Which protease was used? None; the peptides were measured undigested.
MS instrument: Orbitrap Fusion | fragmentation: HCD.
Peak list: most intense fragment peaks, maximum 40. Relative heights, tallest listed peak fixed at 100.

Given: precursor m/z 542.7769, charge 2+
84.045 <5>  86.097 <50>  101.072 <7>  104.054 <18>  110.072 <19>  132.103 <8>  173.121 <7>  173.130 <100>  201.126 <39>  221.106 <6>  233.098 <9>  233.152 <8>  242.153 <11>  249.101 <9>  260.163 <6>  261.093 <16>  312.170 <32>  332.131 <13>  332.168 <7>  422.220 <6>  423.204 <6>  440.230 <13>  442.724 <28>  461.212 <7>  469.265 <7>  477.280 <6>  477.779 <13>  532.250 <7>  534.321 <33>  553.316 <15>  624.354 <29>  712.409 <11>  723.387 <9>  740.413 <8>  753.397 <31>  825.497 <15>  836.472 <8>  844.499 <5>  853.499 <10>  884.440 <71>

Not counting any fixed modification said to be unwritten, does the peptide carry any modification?
No modifications to list.

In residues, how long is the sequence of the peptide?
It has 10 residues.

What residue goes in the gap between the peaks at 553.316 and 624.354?
The spacing comes out at 71.038. That corresponds to alanine (A), residue mass 71.037.

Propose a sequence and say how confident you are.
SIMEAIQHGV 99%

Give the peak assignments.
Imm-E-H2O 84.045 | Imm-L/I 86.097 | Imm-Q 101.072 | Imm-M 104.054 | Imm-H 110.072 | a2 173.130 | b2 201.126 | internal ME-CO 233.098 | internal IQ 242.153 | internal ME 261.093 | y3 312.170 | internal MEA 332.131 | b3 332.168 | y4-H2O 422.220 | y4-NH3 423.204 | y4 440.230 | y8²⁺ 442.724 | b4 461.212 | b5 532.250 | y5 553.316 | y6 624.354 | y7 753.397 | y8 884.440

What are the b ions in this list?
b2, b3, b4 and b5.

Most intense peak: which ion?
m/z 173.130 is assigned as a2, that is, the first 2 residues (SI), charge 1+, minus CO.

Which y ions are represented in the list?
y3, y4, y5, y6, y7 and y8.